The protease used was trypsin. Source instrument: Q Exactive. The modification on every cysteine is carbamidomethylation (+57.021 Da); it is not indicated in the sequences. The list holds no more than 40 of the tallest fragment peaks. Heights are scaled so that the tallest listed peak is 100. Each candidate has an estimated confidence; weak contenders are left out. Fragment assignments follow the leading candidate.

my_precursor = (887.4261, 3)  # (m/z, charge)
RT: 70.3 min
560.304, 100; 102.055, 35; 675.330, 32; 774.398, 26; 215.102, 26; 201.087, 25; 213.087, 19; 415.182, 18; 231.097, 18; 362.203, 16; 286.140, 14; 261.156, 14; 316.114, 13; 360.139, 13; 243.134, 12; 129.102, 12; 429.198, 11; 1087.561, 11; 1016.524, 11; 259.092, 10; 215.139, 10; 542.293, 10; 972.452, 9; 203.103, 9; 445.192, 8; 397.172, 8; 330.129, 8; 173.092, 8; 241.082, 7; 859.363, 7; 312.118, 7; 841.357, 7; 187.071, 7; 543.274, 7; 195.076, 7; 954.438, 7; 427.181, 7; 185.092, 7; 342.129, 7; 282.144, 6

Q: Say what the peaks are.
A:
261.156,y2+ +NK
362.203,y3+ +T
560.304,y5+ +PT
675.330,y6+ +D
774.398,y7+ +V
1016.524,y9+ +EI
1087.561,y10+ +A
215.102,b2+ +VD
286.140,b3+ +A
415.182,b4+ +E
859.363,b8+
972.452,b9+ +L
129.102,y1-H2O+
173.092,y3-NH3++
542.293,y5-H2O+
543.274,y5-NH3+
397.172,b4-H2O+
841.357,b8-H2O+
954.438,b9-H2O+
185.092,DP-CO internal
187.071,DA internal
201.087,AE internal
203.103,TT internal
213.087,DP internal
215.139,TL internal
231.097,ET internal
241.082,EE-H2O internal
243.134,EL internal
259.092,EE internal
312.118,EEA-H2O internal
316.114,DAE internal
330.129,EEA internal
342.129,ETE-H2O internal
360.139,ETE internal
429.198,DAEL internal
445.192,LDDT internal
102.055,immonium E

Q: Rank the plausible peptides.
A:
1. VDAELDDTLLETEEAEIVDPTTNK (0.99)

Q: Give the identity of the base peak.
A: The identity of the m/z 560.304 peak is y5+: the last 5 residues (PTTNK), charge 1+.